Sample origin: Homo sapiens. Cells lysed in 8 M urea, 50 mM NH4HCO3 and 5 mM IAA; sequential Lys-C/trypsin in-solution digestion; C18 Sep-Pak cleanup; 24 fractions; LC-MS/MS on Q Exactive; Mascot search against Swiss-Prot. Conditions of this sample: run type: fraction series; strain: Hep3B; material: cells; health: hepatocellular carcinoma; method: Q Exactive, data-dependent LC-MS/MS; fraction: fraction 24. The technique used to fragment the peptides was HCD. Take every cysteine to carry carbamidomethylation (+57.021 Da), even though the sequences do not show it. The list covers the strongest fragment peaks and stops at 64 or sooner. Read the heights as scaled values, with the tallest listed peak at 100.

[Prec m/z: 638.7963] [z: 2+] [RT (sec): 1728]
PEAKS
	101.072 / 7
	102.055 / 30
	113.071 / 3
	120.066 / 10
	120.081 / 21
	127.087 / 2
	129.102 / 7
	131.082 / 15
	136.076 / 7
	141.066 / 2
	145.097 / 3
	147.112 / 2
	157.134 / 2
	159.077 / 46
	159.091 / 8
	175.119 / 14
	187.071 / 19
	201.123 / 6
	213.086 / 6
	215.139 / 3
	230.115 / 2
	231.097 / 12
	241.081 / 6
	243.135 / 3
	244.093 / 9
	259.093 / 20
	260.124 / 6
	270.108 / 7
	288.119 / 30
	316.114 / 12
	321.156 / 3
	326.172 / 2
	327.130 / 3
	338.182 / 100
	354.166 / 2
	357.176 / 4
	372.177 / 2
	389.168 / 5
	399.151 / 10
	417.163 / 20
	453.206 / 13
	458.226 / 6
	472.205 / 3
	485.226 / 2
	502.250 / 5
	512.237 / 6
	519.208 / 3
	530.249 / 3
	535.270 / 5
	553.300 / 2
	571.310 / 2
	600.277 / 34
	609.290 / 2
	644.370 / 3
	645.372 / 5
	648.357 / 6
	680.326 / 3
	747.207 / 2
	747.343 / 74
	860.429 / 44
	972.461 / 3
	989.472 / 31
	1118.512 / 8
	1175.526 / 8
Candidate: TGEELFFDYR
Estimated confidence: secure, 99%
Calculated mass: 1275.5772 Da | Matched intensity: 84% | Protein match: Histone-lysine N-methyltransferase EZH2 (EZH2, Q15910) | Organism: Homo sapiens | Precursor neutral mass: 1275.578 Da
What each peak is: 102.055 [Imm-E] | 120.081 [Imm-F] | 131.082 [a2+] | 136.076 [Imm-Y] | 141.066 [b2-H2O+] | 159.077 [b2+] | 175.119 [y1+] | 187.071 [int GE] | 215.139 [int EL-CO] | 231.097 [int EE-CO] | 241.081 [int EE-H2O] | 243.135 [int EL] | 259.093 [int EE] | 260.124 [a3+] | 270.108 [b3-H2O+] | 288.119 [b3+] | 316.114 [int GEE] | 321.156 [y2-NH3+] | 338.182 [y2+] | 354.166 [int EEL-H2O] | 372.177 [int EEL] | 389.168 [a4+] | 399.151 [b4-H2O+] | 417.163 [b4+] | 453.206 [y3+] | 502.250 [a5+] | 512.237 [b5-H2O+] | 530.249 [b5+] | 600.277 [y4+] | 747.343 [y5+] | 860.429 [y6+] | 972.461 [y7-NH3+] | 989.472 [y7+] | 1118.512 [y8+] | 1175.526 [y9+]